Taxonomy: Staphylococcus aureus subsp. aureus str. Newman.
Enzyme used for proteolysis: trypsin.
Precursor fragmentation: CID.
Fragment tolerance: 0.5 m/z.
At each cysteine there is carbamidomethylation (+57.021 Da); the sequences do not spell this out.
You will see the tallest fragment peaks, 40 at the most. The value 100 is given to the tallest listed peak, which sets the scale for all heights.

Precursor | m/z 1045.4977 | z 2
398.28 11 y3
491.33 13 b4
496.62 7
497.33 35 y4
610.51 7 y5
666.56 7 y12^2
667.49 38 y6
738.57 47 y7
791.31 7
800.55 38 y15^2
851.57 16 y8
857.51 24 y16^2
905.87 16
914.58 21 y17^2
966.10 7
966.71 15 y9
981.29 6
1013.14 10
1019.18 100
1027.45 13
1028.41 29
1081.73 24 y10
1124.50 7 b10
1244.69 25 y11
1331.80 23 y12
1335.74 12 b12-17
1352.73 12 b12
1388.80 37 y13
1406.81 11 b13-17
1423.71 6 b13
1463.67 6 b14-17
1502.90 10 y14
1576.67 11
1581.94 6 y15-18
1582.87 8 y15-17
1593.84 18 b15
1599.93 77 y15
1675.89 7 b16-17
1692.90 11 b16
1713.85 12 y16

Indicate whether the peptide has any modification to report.
Yes. Present: a heavy SILAC label on K19.

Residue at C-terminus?
Lysine, i.e. K.

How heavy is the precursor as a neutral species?
Subtract 1.00728 from the m/z and multiply the result by 2: 2088.981 Da.

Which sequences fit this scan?
YVNNPNGSYDDIAGIVNEK[Label:13C(6)15N(2)]
How sure: very high

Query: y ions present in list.
y3, y4, y5, y6, y7, y8, y9, y10, y11, y12, y13, y14, y15, y16 and y17.